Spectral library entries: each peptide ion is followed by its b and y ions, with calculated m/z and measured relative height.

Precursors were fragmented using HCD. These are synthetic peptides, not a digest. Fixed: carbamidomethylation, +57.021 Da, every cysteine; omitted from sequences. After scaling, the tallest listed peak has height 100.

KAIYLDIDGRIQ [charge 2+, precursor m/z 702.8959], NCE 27
147.076	22	y1
200.139	26	b2
260.160	9	y2
313.223	59	b3
416.262	2	y3
473.283	74	y4
476.287	47	b4
546.788	2	y9²⁺
573.319	21	b10²⁺
588.310	36	y5
589.371	41	b5
603.330	2	y10²⁺
629.861	26	b11²⁺
701.394	55	y6
704.398	31	b6
816.421	100	y7
929.505	75	y8
932.509	23	b8
1092.568	97	y9
1145.631	3	b10
1205.652	45	y10
1258.715	4	b11
1276.690	37	y11

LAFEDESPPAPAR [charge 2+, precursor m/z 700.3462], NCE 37
175.119	12	y1
185.128	24	b2
304.679	9	y6²⁺
332.197	6	b3
343.209	25	y3
414.246	5	y4
461.239	1	b4
511.299	23	y5
608.352	100	y6
695.383	52	y7
824.426	31	y8
939.453	46	y9
1068.496	27	y10
1215.564	16	y11
1286.601	5	y12

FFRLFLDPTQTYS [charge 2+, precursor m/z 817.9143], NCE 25
269.113	40	y2
295.144	1	b2
370.161	18	y3
451.245	10	b3
498.219	9	y4
518.784	2	b8²⁺
564.329	7	b4
569.308	6	b9²⁺
599.267	2	y5
633.338	19	b10²⁺
683.861	73	b11²⁺
696.320	40	y6
711.398	13	b5
765.393	11	b12²⁺
811.347	14	y7
824.482	43	b6
924.431	3	y8
939.509	100	b7
1036.562	5	b8
1137.609	29	b9
1184.583	1	y10
1265.668	40	b10
1340.684	2	y11
1366.715	30	b11

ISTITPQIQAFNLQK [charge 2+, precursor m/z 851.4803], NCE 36
147.113	11	y1
201.123	16	b2
275.171	18	y2
302.171	37	b3
388.255	20	y3
415.255	4	b4
502.298	42	y4
516.303	8	b5
593.833	19	y10²⁺
644.356	3	y11²⁺
649.367	41	y5
720.404	56	y6
848.462	33	y7
961.547	39	y8
1089.605	9	y9
1186.658	100	y10
1287.706	21	y11
1400.790	2	y12

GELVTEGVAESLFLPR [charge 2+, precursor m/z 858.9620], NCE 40
175.119	19	y1
187.071	100	b2
272.172	67	y2
300.155	90	b3
385.256	23	y3
399.224	7	b4
500.271	5	b5
532.324	16	y4
645.408	8	y5
686.336	4	b7
732.440	32	y6
785.404	1	b8
861.483	19	y7
932.520	52	y8
1031.588	12	y9
1088.610	56	y10
1217.652	27	y11
1318.700	55	y12
1417.769	8	y13
1530.853	1	y14

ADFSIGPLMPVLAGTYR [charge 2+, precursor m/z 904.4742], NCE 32
175.119	3	y1
187.071	5	b2
334.140	9	b3
338.182	2	y2
421.172	15	b4
438.751	1	y8²⁺
439.230	1	y3
496.251	6	y4
504.271	2	y9²⁺
534.256	4	b5
567.289	6	y5
591.277	2	b6
609.339	2	y11²⁺
637.850	1	y12²⁺
680.373	5	y6
688.330	1	b7
779.441	3	y7
801.414	1	b8
876.494	71	y8
932.455	1	b9
1007.534	17	y9
1120.618	4	y10
1217.671	47	y11
1274.693	100	y12
1387.777	8	y13
1474.809	3	y14

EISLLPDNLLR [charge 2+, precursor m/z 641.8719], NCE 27
175.119	2	y1
243.134	10	b2
288.203	1	y2
330.166	7	b3
364.208	5	y6²⁺
401.287	1	y3
420.751	4	y7²⁺
443.250	15	b4
477.293	1	y8²⁺
515.330	5	y4
520.809	1	y9²⁺
556.334	4	b5
577.351	1	y10²⁺
630.357	1	y5
653.387	1	b6
727.410	100	y6
840.494	18	y7
953.578	5	y8
995.541	1	b9
1040.610	19	y9
1153.694	1	y10

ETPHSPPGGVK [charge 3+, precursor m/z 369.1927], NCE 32
147.113	60	y1
229.142	6	y5²⁺
231.098	2	b2
246.181	14	y2
277.668	5	y6²⁺
303.203	20	y3
360.224	100	y4
389.714	26	y8²⁺
438.240	8	y9²⁺
457.277	100	y5
465.209	2	b4
554.330	47	y6
641.362	44	y7
778.421	5	y8

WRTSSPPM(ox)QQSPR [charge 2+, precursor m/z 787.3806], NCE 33
175.119	49	y1
272.172	59	y2
343.188	78	b2
359.204	22	y3
478.735	20	y8²⁺
615.321	22	y5
618.299	100	b5
859.409	16	y7
956.462	64	y8
1043.494	17	y9
1130.526	23	y10
1231.574	64	y11